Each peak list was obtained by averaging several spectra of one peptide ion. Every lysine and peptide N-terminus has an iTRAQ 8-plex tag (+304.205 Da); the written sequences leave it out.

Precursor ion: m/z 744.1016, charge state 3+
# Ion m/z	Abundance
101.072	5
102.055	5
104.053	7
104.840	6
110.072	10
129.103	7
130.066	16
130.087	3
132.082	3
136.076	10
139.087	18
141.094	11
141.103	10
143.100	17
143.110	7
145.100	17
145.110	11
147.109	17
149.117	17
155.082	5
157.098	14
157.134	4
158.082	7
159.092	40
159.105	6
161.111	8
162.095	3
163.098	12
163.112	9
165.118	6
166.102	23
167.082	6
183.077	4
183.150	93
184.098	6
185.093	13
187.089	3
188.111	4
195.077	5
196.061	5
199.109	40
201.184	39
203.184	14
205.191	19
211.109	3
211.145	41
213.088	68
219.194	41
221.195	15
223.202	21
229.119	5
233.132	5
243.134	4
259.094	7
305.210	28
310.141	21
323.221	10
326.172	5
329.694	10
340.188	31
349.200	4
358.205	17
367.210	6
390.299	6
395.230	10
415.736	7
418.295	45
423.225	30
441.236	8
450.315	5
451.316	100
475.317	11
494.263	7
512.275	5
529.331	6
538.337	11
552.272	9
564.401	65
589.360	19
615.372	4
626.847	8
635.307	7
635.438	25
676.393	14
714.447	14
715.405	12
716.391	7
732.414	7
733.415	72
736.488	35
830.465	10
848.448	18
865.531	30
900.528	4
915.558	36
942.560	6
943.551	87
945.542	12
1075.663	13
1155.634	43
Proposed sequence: IGNSGPLPDPIETAIK (prob. 99%)
Modifications: only the fixed ones | Explained intensity: 46% | Cleavages seen: 13 of 15 | Source protein: Aconitate hydratase A (acnA, P25516) | Position in protein: 505-520 | Residues whose order the peaks leave open: P8-D9, P10-I11
Annotation:
451.316 y1+
564.401 y2+
635.438 y3+
736.488 y4+
865.531 y5+
1075.663 y7+
538.337 y7++
418.295 b1+
475.317 b2+
589.360 b3+
676.393 b4+
733.415 b5+
830.465 b6+
943.551 b7+
1155.634 b9+
529.331 y7-H2O++
715.405 b5-H2O+
716.391 b5-NH3+
390.299 a1+
915.558 a7+
310.141 int. PDP
326.172 int. LPD
340.188 int. PIE
423.225 int. PLPD
441.236 int. PIET
512.275 int. PIETA
552.272 int. PDPIE
102.055 immonium E
305.210 intact tag

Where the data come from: Sample organism: Escherichia coli. Peptides were fragmented with HCD.